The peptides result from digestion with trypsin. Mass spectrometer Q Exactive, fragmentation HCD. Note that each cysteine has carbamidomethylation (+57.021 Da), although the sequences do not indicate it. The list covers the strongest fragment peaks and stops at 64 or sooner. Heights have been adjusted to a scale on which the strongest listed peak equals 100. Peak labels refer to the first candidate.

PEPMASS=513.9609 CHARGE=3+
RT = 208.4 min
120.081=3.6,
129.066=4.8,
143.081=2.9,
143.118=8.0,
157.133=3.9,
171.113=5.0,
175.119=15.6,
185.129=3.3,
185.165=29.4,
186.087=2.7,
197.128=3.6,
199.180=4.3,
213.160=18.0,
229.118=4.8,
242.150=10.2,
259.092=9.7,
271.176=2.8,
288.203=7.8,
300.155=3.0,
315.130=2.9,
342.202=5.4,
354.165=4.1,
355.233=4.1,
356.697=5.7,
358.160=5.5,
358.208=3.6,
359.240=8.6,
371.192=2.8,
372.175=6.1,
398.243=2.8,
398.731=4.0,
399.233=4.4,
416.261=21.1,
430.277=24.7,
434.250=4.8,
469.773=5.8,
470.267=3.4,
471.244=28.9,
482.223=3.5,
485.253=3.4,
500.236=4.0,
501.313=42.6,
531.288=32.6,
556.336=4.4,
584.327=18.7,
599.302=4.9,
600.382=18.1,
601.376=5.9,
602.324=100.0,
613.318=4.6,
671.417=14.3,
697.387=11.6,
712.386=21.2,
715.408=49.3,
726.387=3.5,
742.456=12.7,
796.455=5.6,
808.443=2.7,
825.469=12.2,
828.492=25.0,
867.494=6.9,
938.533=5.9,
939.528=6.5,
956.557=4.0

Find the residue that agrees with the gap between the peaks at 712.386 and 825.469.
The peaks are 113.083 apart, matching leucine or isoleucine (L/I) with residue mass 113.084.

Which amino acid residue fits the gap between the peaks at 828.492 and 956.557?
The gap is 128.065, which matches glutamine (Q), residue mass 128.059.

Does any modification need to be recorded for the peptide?
Negative.

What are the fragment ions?
y1 at 175.119, y2 at 288.203, y3 at 416.261, y4 at 531.288, y5 at 602.324, y6 at 715.408, y6²⁺ at 358.208, y7 at 828.492, y8 at 956.557, b2 at 213.160, b3 at 342.202, b4 at 471.244, b5 at 584.327, b6 at 712.386, b7 at 825.469, y2-NH3 at 271.176, y3-NH3 at 399.233, y8-H2O at 938.533, y8-NH3 at 939.528, y8-H2O²⁺ at 469.773, y8-NH3²⁺ at 470.267, b7-NH3 at 808.443, a2 at 185.165, a5 at 556.336, LA-CO internal at 157.133, LA internal at 185.129, VE internal at 229.118, IQ internal at 242.150, EE internal at 259.092, LAD internal at 300.155, ADQ internal at 315.130, EEI-H2O internal at 354.165, IQL internal at 355.233, VEE internal at 358.160, EIQ internal at 371.192, EEI internal at 372.175, EEIQ internal at 500.236

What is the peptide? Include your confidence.
IVEEIQLLADQLR (confident, 99%)
Likely co-fragmented peptide: VIGQVEAVAAVAAAIR/3 at m/z 513.31, with y3 at 359.240, y4 at 430.277, y5 at 501.313, y6 at 600.382, y7 at 671.417, b7 at 697.387, y8 at 742.456, b8 at 796.455, b9 at 867.494